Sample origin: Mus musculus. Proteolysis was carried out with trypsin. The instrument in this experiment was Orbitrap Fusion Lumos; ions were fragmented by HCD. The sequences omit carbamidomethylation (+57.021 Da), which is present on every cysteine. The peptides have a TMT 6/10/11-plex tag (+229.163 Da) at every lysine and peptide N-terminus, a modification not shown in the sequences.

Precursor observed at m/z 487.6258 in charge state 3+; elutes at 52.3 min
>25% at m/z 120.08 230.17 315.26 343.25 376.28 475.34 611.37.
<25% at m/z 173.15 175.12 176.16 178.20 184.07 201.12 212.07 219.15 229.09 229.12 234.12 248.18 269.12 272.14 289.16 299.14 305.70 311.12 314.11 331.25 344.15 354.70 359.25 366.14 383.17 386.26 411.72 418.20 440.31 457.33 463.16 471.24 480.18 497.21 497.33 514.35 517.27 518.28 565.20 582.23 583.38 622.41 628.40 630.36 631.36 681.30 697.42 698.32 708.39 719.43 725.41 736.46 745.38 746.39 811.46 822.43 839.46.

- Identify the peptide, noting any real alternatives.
  IPGNNNFVK - 99%

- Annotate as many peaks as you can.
  immonium F: 120.08
NN internal: 229.09
tag ion: 230.17
PGN internal: 269.12
a1: 315.26
b1: 343.25
y1-NH3: 359.25
y1: 376.28
PGNN internal: 383.17
b2: 440.31
y2-H2O: 457.33
y2: 475.34
PGNNN internal: 497.21
b3: 497.33
a4: 583.38
b4: 611.37
y3: 622.41
a5: 697.42
b5-NH3: 708.39
y4-NH3: 719.43
b5: 725.41
y4: 736.46
a6: 811.46
b6-NH3: 822.43
b6: 839.46

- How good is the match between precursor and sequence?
  The calculated m/z is 487.6257, so the error is +0.2 ppm.

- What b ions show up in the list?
  b1, b2, b3, b4, b5 and b6.

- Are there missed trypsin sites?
  The peptide contains none.

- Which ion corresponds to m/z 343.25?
  Assignment for m/z 343.25: b1, i.e. the first residue (I), charge 1+.